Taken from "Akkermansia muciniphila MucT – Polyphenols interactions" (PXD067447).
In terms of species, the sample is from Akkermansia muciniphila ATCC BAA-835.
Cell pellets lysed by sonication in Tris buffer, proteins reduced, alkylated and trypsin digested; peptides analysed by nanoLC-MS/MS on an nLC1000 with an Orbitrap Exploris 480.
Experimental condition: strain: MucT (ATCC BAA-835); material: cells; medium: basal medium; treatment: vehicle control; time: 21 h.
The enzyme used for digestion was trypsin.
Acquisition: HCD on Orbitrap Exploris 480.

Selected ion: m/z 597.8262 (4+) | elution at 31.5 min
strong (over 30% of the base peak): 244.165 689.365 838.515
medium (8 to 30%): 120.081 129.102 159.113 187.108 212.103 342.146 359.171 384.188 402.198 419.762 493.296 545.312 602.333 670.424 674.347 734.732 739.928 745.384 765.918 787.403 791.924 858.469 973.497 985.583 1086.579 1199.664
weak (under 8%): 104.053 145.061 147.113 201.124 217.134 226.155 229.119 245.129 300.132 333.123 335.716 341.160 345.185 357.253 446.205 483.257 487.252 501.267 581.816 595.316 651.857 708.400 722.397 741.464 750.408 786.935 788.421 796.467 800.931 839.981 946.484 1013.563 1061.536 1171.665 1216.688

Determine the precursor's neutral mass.
2387.276 Da, calculated as (m/z − 1.00728) × 4.

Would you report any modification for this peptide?
Negative.

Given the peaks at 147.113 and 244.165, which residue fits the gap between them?
Delta = 97.052; match: proline (P) (residue mass 97.053).

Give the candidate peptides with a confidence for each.
SVTRTEALDLIKDGTVSGGMIPK - confident

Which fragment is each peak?
ion	m/z
y1	147.113
y2	244.165
y3	357.253
y6	602.333
y7	689.365
y7(2+)	345.185
y11	1061.536
y12(2+)	595.316
y13(2+)	651.857
y14(2+)	708.400
y15(2+)	765.918
y21(3+)	734.732
b2	187.108
b6	674.347
b7	745.384
b8	858.469
b9	973.497
b9(2+)	487.252
b10	1086.579
b11	1199.664
b14(2+)	750.408
b15(2+)	800.931
y1-18	129.102
y2-18	226.155
b15-18(2+)	791.924
a2	159.113
a11	1171.665
int SG	145.061
int VT	201.124
int LD	229.119
int SGGM	333.123
int KDGT	402.198
Imm-M	104.053

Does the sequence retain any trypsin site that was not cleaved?
The sequence shows 2: after R4 and K12.